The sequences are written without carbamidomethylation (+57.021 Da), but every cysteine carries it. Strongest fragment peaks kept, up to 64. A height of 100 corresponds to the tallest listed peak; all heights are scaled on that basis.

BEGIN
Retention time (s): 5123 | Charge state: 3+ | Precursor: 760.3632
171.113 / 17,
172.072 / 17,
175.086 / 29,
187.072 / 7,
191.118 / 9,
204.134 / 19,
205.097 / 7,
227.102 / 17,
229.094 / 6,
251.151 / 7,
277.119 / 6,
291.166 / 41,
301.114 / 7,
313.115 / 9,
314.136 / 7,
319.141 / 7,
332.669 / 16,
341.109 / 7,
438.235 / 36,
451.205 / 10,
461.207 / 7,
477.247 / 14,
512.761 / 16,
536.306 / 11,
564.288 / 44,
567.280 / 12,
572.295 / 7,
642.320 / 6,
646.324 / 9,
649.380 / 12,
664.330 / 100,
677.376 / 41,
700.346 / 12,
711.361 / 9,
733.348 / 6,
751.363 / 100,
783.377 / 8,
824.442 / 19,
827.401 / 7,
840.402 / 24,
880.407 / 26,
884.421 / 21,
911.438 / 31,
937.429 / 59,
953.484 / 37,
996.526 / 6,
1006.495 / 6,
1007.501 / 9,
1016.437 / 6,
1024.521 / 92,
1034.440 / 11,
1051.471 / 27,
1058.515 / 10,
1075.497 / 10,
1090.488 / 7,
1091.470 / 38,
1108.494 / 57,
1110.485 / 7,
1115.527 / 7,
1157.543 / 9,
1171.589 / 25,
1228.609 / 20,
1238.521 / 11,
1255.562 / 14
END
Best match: IGANAHIFEAFGNGESPEFSGK
Match confidence: 99%
Lower-ranked matches: nothing close
Modified residues: none; Formula: C102H147N27O33; Bonds covered: 16 of 21; From protein: Dehydrogenase/reductase SDR family member 1 (RvY_01448-1, A0A1D1UGC3); Species: Ramazzottius varieornatus; Observed mass: 2278.068 Da
Peaks accounted for:
664.33 y6+
751.36 y7+
1024.52 b10+
937.43 y9+
1108.49 y11+
564.29 b6+
677.38 b7+
291.17 y3+
1091.47 y11-NH3+
953.48 b9+
438.24 y4+
1051.47 y10+
880.41 y8+
1171.59 b11+
1228.61 b12+
824.44 b8+
204.13 y2+
171.11 b2+
227.10 internal PE
172.07 internal GN
512.76 b10++
332.67 y6++
477.25 b9++
1255.56 y12+
649.38 a7+
567.28 y5+
700.35 b14++
1034.44 y10-NH3+
1007.50 b10-NH3+
646.32 y6-H2O+
314.14 internal ESP
187.07 internal GE
1090.49 y11-H2O+
205.10 internal FG
461.21 internal SPEF
319.14 internal FGN
301.11 internal NGE
251.15 internal HI
733.35 y7-H2O+
996.53 a10+
229.09 internal GNG
277.12 internal FE

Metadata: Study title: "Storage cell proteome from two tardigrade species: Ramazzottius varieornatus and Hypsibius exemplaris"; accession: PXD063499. The study's record names Ramazzottius varieornatus and Hypsibius exemplaris. Protease used: trypsin. Which instrument and fragmentation? Orbitrap Exploris 480 and HCD.